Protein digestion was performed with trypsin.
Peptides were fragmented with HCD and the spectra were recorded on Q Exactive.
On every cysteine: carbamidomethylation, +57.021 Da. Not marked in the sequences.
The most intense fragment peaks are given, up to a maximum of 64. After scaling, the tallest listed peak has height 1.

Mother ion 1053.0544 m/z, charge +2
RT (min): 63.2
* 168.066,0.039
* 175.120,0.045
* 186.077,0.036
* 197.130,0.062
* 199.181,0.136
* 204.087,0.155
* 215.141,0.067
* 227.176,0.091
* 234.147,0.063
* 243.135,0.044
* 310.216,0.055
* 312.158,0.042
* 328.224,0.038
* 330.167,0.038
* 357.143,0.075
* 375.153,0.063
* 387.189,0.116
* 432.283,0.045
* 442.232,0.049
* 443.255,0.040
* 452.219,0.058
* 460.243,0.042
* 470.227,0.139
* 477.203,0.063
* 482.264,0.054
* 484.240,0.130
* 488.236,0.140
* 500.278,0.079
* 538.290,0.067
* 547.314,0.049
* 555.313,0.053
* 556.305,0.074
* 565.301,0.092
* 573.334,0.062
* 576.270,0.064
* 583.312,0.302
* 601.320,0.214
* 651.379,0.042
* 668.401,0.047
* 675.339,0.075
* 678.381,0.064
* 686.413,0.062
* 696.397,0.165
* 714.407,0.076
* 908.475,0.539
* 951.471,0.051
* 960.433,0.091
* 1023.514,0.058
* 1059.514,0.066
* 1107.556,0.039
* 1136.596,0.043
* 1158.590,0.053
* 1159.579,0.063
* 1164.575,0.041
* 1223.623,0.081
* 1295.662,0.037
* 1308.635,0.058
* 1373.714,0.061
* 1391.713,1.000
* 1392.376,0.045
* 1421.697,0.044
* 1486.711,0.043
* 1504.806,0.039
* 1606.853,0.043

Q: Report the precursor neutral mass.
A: The expression (m/z − 1.00728) × 2 evaluates to 2104.094 Da.

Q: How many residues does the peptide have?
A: The peptide is 20 residues long.

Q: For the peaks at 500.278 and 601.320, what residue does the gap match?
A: The spacing of 101.042 matches threonine (T), whose residue mass is 101.048.

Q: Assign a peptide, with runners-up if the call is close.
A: {"LIGTDTIPASLDPTYDVVSK": 0.98}

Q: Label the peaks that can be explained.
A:
  1391.713 y13
  908.475 y8
  583.312 b6-H2O
  601.320 b6
  696.397 b7-H2O
  199.181 a2
  484.240 int. PASLD
  387.189 int. IGTD
  227.176 b2
  1223.623 y11
  500.278 b5
  714.407 b7
  675.339 int. PTYDVV
  215.141 int. TI
  576.270 int. PTYDV
  375.153 int. GTDT
  234.147 y2
  477.203 int. DPTY
  686.413 a7
  197.130 int. TI-H2O
  1373.714 y13-H2O
  1023.514 y9
  482.264 b5-H2O
  547.314 y5
  432.283 y4
  1136.596 y10
  312.158 int. DTI-H2O
  1504.806 y14
  330.167 int. DTI

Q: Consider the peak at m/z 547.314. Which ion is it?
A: The peak at m/z 547.314 belongs to y5, i.e. the last 5 residues (DVVSK), charge 1+.

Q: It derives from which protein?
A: Probable carboxylesterase 5 (CXE5, Q9FX94, Arabidopsis thaliana), residues 24 to 43.